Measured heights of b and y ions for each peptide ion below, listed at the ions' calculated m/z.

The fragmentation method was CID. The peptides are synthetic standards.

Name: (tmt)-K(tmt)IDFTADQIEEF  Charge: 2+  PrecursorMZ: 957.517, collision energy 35
567.850, 4 (b6^2)
587.428, 7 (b1)
625.363, 83 (b7^2)
665.314, 2 (y5)
689.393, 66 (b8^2)
700.512, 4 (b2)
745.935, 37 (b9^2)
810.456, 93 (b10^2)
815.539, 39 (b3)
874.977, 100 (b11^2)
962.608, 2 (b4)
1063.655, 6 (b5)
1099.494, 5 (y9)
1134.692, 7 (b6)
1249.719, 21 (b7)
1377.778, 8 (b8)
1490.862, 5 (b9)
1619.905, 1 (b10)

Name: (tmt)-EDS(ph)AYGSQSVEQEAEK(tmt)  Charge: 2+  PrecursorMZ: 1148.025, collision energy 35
359.213, 14 (b1)
376.276, 62 (y1)
474.240, 100 (b2)
505.318, 24 (y2)
576.355, 62 (y3)
641.238, 3 (b3)
705.398, 28 (y4)
712.275, 2 (b4)
792.391, 3 (y12^2)
833.457, 39 (y5)
875.339, 42 (b5)
932.360, 21 (b6)
962.499, 52 (y6)
968.922, 3 (y15^2)
1019.392, 17 (b7)
1061.568, 19 (y7)
1234.483, 3 (b9)
1276.658, 16 (y9)
1333.551, 4 (b10)
1363.690, 20 (y10)
1420.712, 50 (y11)
1462.594, 12 (b11)
1583.775, 14 (y12)
1590.652, 4 (b12)
1654.812, 22 (y13)
1719.695, 6 (b13)
1821.811, 14 (y14)
1919.775, 6 (b15)
1936.838, 1 (y15)

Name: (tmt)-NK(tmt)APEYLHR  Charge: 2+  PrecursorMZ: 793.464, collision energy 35
294.666, 7 (y4^2)
312.178, 7 (y2)
344.213, 6 (b1)
425.262, 4 (y3)
443.233, 7 (y7^2)
499.805, 20 (b5^2)
581.337, 46 (b6^2)
588.325, 100 (y4)
621.861, 4 (y8^2)
637.879, 58 (b7^2)
701.471, 43 (b2)
706.409, 48 (b8^2)
717.368, 4 (y5)
772.508, 84 (b3)
814.421, 55 (y6)
885.458, 55 (y7)
998.604, 88 (b5)
1161.667, 13 (b6)
1242.716, 9 (y8)
1274.751, 65 (b7)
1411.810, 45 (b8)

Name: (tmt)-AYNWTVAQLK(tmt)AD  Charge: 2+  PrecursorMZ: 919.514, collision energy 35
301.207, 8 (b1)
464.271, 8 (b2)
562.340, 13 (y3)
578.314, 17 (b3)
675.424, 45 (y4)
764.393, 18 (b4)
769.414, 3 (y11^2)
803.482, 22 (y5)
817.477, 100 (b10^2)
852.995, 71 (b11^2)
865.441, 19 (b5)
874.520, 36 (y6)
964.509, 19 (b6)
973.588, 14 (y7)
1035.546, 14 (b7)
1074.636, 23 (y8)
1163.605, 14 (b8)
1260.715, 11 (y9)
1276.689, 8 (b9)
1374.758, 8 (y10)
1537.821, 6 (y11)

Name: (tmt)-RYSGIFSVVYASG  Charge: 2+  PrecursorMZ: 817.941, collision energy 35
386.271, 1 (b1)
397.172, 2 (y4)
520.790, 10 (b7^2)
570.324, 35 (b8^2)
619.858, 72 (b9^2)
636.367, 2 (b3)
682.341, 3 (y7)
693.388, 2 (b4)
701.390, 81 (b10^2)
736.909, 100 (b11^2)
780.425, 53 (b12^2)
806.472, 4 (b5)
953.541, 4 (b6)
1040.573, 4 (b7)
1139.641, 13 (b8)
1238.709, 20 (b9)
1401.773, 4 (b10)
1472.810, 2 (b11)

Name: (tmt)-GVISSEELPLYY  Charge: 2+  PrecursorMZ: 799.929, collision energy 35
345.145, 11 (y2)
499.344, 1 (b3)
555.281, 59 (y4)
668.365, 4 (y5)
931.493, 7 (b7)
1044.578, 100 (b8)
1254.714, 19 (b10)

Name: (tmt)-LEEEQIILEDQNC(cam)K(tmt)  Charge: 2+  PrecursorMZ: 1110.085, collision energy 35
343.254, 7 (b1)
376.276, 10 (y1)
472.297, 24 (b2)
536.306, 19 (y2)
601.339, 32 (b3)
650.349, 18 (y3)
681.368, 2 (y9^2)
730.382, 37 (b4)
745.398, 2 (y10^2)
778.408, 100 (y4)
858.441, 81 (b5)
874.440, 3 (y12^2)
893.435, 65 (y5)
938.962, 2 (y13^2)
971.525, 76 (b6)
1022.477, 59 (y6)
1084.609, 91 (b7)
1135.562, 73 (y7)
1197.693, 39 (b8)
1248.646, 61 (y8)
1326.735, 31 (b9)
1361.730, 17 (y9)
1441.762, 50 (b10)
1489.788, 12 (y10)
1569.821, 4 (b11)
1618.831, 6 (y11)
1683.864, 6 (b12)
1747.873, 3 (y12)
1876.916, 1 (y13)

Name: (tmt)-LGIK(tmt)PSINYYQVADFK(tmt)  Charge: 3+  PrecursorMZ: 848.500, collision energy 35
343.254, 8 (b1)
376.276, 16 (y1)
400.276, 4 (b2)
435.812, 17 (b4^2)
484.339, 1 (b5^2)
513.360, 10 (b3)
523.344, 80 (y2)
527.855, 7 (b6^2)
584.397, 13 (b7^2)
638.371, 30 (y3)
641.418, 40 (b8^2)
688.856, 1 (y9^2)
709.408, 100 (y4)
722.950, 49 (b9^2)
788.914, 2 (y11^2)
804.482, 80 (b10^2)
808.477, 46 (y5)
837.440, 3 (y12^2)
868.511, 75 (b11^2)
870.618, 18 (b4)
918.045, 36 (b12^2)
936.535, 19 (y6)
953.564, 18 (b13^2)
967.670, 1 (b5)
1011.077, 49 (b14^2)
1016.069, 12 (y13^2)
1054.703, 2 (b6)
1072.611, 3 (y14^2)
1084.611, 10 (b15^2)
1099.599, 19 (y7)
1101.122, 19 (y15^2)
1167.786, 4 (b7)
1262.662, 6 (y8)
1281.829, 3 (b8)
1376.705, 7 (y9)
1444.893, 3 (b9)
1489.789, 1 (y10)
1607.956, 3 (b10)
1673.874, 7 (y12)

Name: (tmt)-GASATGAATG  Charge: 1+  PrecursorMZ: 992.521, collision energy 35
287.192, 2 (b1)
358.229, 5 (b2)
445.261, 13 (b3)
516.298, 22 (b4)
617.346, 29 (b5)
635.299, 1 (y8)
674.367, 40 (b6)
706.337, 2 (y9)
745.404, 97 (b7)
816.441, 100 (b8)
917.489, 78 (b9)

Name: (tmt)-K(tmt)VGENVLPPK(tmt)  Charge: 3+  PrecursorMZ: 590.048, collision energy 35
285.694, 11 (y3^2)
372.263, 1 (b3^2)
376.276, 22 (y1)
436.784, 9 (b4^2)
473.328, 14 (y2)
493.805, 47 (b5^2)
543.340, 100 (b6^2)
570.381, 63 (y3)
599.882, 63 (b7^2)
648.408, 4 (b8^2)
683.465, 11 (y4)
782.534, 1 (y5)
1085.672, 2 (b6)
1198.756, 6 (b7)